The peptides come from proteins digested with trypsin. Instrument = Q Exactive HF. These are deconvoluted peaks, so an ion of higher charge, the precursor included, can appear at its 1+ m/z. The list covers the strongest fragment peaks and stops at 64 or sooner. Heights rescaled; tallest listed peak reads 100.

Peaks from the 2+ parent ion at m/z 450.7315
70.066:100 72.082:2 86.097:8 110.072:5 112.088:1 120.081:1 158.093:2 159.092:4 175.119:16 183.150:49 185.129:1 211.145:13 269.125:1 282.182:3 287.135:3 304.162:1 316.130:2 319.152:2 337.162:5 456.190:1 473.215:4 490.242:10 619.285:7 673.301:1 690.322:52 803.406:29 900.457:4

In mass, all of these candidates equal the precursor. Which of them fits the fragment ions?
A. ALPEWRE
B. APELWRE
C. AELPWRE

The answer is ALPEWRE, option A.

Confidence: highly likely
Explained peaks: P immonium (70.066); L/I immonium (86.097); R-NH3 immonium (112.088); W immonium (159.092); internal LP-CO (183.150); b2 (185.129); internal LP (211.145); b3 (282.182); y2-NH3 (287.135); y2 (304.162); internal EW (316.130); y3-NH3 (473.215); y3 (490.242); y4 (619.285); parent (900.457)